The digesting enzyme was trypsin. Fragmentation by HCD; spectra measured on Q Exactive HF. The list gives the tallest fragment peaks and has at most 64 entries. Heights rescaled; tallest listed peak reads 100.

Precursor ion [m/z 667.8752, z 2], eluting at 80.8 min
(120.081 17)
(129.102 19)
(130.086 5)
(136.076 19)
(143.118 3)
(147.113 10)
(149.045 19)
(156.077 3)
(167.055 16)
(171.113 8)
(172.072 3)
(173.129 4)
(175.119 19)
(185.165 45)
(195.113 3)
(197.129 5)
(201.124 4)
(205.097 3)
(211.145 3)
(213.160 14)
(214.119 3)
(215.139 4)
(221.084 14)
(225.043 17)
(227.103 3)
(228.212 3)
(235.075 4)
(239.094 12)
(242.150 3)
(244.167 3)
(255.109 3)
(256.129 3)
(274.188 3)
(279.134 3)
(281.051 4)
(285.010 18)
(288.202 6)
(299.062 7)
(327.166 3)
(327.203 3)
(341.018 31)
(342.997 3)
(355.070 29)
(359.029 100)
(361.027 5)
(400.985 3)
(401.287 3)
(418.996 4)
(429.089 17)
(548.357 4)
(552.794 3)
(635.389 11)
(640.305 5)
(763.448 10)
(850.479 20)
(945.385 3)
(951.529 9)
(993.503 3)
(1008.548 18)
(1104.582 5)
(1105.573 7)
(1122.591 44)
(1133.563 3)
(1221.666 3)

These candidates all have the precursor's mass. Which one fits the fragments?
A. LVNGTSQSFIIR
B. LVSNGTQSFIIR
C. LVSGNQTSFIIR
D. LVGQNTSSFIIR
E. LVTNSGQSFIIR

LVNGTSQSFIIR, choice A.

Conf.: 0.99
Peaks accounted for: 120.081 -> immonium F | 175.119 -> y1+ | 185.165 -> a2+ | 213.160 -> b2+ | 288.202 -> y2+ | 327.203 -> b3+ | 401.287 -> y3+ | 548.357 -> y4+ | 552.794 -> y10-H2O++ | 635.389 -> y5+ | 763.448 -> y6+ | 850.479 -> y7+ | 951.529 -> y8+ | 1008.548 -> y9+ | 1104.582 -> y10-H2O+ | 1105.573 -> y10-NH3+ | 1122.591 -> y10+ | 1221.666 -> y11+